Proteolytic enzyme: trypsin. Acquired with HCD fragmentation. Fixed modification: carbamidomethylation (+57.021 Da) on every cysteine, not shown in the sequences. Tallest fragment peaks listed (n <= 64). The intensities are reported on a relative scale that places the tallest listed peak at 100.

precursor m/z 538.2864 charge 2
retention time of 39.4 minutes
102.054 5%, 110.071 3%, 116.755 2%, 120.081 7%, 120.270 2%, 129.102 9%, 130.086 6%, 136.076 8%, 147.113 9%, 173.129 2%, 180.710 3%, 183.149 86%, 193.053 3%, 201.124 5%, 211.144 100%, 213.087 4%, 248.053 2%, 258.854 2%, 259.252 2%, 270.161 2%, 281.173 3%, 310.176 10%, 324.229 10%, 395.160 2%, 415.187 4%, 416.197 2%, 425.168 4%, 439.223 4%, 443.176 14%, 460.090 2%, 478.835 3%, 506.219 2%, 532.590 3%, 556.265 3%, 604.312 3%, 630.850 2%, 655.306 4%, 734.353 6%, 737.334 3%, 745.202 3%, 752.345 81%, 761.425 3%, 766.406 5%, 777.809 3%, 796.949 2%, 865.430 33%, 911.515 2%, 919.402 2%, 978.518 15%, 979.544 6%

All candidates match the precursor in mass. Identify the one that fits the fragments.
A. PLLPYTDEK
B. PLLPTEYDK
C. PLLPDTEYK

C - PLLPDTEYK. Matching b and y ions: 7 for A, 7 for B and 10 for C.

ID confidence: very high, 99%
Annotated peaks: {"b2": 211.144, "a2": 183.149, "y6": 752.345, "y7": 865.430, "y8": 978.518, "int. PDTE": 443.176, "y2": 310.176, "b3": 324.229, "y1": 147.113, "y1-H2O": 129.102, "immonium Y": 136.076, "y1-NH3": 130.086, "b7": 766.406, "immonium E": 102.054, "y3": 439.223, "int. PD": 213.087, "y5": 655.306}